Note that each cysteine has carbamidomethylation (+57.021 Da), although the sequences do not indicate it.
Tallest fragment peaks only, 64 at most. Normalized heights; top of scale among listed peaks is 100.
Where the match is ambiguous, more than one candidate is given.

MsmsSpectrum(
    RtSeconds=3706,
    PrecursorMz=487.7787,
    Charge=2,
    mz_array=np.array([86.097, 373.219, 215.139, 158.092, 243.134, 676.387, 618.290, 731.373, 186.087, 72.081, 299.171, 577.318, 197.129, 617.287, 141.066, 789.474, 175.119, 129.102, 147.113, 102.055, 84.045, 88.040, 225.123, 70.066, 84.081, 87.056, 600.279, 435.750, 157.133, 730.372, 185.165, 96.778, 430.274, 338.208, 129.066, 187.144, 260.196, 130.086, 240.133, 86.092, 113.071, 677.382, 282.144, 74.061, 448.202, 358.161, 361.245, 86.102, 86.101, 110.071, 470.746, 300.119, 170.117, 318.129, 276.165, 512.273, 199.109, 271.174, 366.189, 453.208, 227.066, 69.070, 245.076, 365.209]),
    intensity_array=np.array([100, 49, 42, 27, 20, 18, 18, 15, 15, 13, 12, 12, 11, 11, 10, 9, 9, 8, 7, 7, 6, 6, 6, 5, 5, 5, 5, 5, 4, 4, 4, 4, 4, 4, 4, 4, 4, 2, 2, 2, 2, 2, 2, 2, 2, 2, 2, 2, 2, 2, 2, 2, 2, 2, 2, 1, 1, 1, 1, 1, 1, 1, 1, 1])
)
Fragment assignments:
72.081 → imm(V)
74.061 → imm(T)
84.045 → imm(E-H2O)
84.081 → imm(K-NH3)
86.097 → imm(L/I)
87.056 → a1
102.055 → imm(E)
129.102 → y1-H2O
130.086 → y1-NH3
147.113 → y1
158.092 → a2
186.087 → b2
187.144 → int TI-CO
197.129 → int TI-H2O
215.139 → int TI
260.196 → y2
271.174 → a3
282.144 → b3-NH3
299.171 → b3
300.119 → int SET-H2O
318.129 → int SET
361.245 → y3
577.318 → y5
676.387 → y6
789.474 → y7
Possible identities:
1) NALVSETIK | high, 99%
Modifications: none; Calculated monoisotopic mass: 973.5444 Da; Precursor mass error: -1.6 ppm; Cleavages seen: 6 of 8; Precursor neutral mass: 973.543 Da; Order taken from the database: N1-A2, S5-E6

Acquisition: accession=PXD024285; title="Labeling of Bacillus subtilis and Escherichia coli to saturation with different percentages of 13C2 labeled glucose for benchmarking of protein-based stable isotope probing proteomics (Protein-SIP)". Species in the dataset: Escherichia coli and Bacillus subtilis subsp. subtilis 6051-HGW. Sample conditions: strain: K12; material: cells; medium: M9 minimal medium with glucose; treatment: glucose-2-13C labeling; dose: 0% 13C2 glucose (natural abundance). Protein cleavage by trypsin. The instrument in this experiment was Q Exactive Plus; ions were fragmented by HCD.